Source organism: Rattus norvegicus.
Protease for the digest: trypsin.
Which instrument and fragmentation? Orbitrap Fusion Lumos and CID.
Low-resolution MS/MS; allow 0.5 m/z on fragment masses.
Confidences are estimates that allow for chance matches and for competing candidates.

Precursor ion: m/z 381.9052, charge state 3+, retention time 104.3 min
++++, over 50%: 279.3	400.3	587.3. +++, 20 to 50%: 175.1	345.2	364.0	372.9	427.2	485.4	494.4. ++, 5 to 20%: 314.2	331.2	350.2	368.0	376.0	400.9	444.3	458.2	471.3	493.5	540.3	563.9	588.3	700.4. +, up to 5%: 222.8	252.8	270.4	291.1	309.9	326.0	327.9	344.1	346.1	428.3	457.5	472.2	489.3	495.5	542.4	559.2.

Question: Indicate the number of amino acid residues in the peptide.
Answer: The peptide has 7 residues.

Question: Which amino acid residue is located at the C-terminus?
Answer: Arginine (R).

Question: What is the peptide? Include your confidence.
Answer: {"[TMT6plex]-DLEIIRR": 0.99}

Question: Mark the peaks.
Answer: [(175.1, "y1"), (331.2, "y2"), (444.3, "y3"), (279.3, "y4++"), (400.3, "y6++"), (345.2, "b1"), (458.2, "b2"), (587.3, "b3"), (700.4, "b4"), (485.4, "b6++"), (314.2, "y2-NH3"), (427.2, "y3-NH3"), (540.3, "y4-NH3"), (559.2, "a3"), (376.0, "precursor-H2O+++"), (428.3, "y3-NH3 isotope"), (588.3, "b3 isotope")]

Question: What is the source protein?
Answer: LYR motif containing 4 (Lyrm4, A0ABK0LUW2), residues 62 to 68.

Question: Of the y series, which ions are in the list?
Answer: y1, y2, y3, y4 and y6.

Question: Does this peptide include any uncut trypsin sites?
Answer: Cleavage was missed after R6, for a total of 1.